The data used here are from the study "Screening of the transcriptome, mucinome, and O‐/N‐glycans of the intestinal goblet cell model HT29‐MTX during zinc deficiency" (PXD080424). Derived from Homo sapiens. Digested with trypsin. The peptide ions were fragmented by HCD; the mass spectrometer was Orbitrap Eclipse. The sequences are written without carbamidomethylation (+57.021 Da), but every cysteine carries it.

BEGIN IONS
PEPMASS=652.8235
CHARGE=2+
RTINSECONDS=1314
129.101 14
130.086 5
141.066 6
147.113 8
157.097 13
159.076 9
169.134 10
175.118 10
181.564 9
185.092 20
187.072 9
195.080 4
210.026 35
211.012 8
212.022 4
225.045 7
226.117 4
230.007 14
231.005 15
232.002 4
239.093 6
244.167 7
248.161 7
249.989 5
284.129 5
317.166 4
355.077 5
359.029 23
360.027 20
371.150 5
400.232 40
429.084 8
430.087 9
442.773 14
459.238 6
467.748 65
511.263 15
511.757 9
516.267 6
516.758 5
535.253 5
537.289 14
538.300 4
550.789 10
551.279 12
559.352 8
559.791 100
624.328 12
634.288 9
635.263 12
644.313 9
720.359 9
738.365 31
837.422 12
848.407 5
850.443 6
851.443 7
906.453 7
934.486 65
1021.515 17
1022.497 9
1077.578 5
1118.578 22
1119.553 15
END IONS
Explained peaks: 175.118 [y1+ +R]; 400.232 [y3+ +PQ]; 537.289 [y4+ +H]; 624.328 [y5+ +S]; 738.365 [y6+ +N]; 837.422 [y7+ +V]; 934.486 [y8+ +P]; 467.748 [y8++]; 1021.515 [y9+ +S]; 511.263 [y9++]; 1118.578 [y10+ +P]; 559.791 [y10++]; 187.072 [b2+ +GE]; 284.129 [b3+ +P]; 371.150 [b4+ +S]; 720.359 [y6-H2O+]; 459.238 [y8-NH3++]; 550.789 [y10-H2O++]; 551.279 [y10-NH3++]; 159.076 [a2+]; 644.313 [precursor-NH3++]; 157.097 [int(PS-CO)]; 185.092 [int(PS)]; 226.117 [int(PQ)]
Proposed peptide: GEPSPVNSHPQR - 0.99
Modified residues: none; Calculated mass: 1303.6269 Da; Mass error: +4.2 ppm; Share of listed intensity explained: 59%; Bonds covered: 9 of 11; From protein: Glutamine--fructose-6-phosphate aminotransferase [isomerizing] 1 (GFPT1, Q06210); Position in protein: 100-111; Observed mass: 1303.632 Da; Specificity: one end was not made by the enzyme; Order taken from the database: G1-E2, P10-Q11